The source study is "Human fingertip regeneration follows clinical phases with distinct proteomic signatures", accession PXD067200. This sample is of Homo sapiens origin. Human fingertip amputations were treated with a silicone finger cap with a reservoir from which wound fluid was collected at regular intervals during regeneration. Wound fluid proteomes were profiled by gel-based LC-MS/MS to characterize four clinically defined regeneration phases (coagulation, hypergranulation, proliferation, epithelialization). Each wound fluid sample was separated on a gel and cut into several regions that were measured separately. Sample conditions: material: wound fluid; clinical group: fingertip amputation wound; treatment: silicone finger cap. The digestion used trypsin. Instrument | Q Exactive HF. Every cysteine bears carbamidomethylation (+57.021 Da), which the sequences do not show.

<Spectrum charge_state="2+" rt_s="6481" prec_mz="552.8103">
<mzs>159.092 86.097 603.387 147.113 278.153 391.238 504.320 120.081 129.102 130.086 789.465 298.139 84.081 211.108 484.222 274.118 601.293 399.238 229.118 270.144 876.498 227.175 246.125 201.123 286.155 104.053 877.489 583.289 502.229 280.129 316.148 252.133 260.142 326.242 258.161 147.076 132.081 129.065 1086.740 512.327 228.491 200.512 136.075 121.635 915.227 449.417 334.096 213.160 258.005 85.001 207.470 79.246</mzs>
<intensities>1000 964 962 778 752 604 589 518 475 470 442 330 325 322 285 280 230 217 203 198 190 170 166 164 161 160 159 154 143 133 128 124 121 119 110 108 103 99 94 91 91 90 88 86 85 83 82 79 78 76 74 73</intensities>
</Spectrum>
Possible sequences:
- [+27.9949]-LSSWVLLMK 0.85
- something unlisted 0.15
Modifications: formylation on the N-terminus; Calculated monoisotopic mass: 1103.6049 Da; Share of listed intensity explained: 81%; Bonds covered: 7 of 8; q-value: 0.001; From protein: Alpha-1-antitrypsin (SERPINA1, P01009); Position in protein: 259-267; Organism: Homo sapiens; Measured neutral mass: 1103.606 Da; Order taken from the database: L1-S2
Peak labels:
84.081: immonium K-NH3
86.097: immonium L/I
104.053: immonium M
129.102: y1-H2O
130.086: y1-NH3
147.113: y1
159.092: immonium W
201.123: a2
211.108: b2-H2O
213.160: int(VL)
227.175: int(LL)
229.118: b2
246.125: int(SW-CO)
258.161: int(WV-CO)
260.142: y2-H2O
274.118: int(SW)
278.153: y2
286.155: int(WV)
298.139: b3-H2O
316.148: b3
326.242: int(VLL)
391.238: y3
399.238: int(WVL)
484.222: b4-H2O
502.229: b4
504.320: y4
583.289: b5-H2O
601.293: b5
603.387: y5
789.465: y6
876.498: y7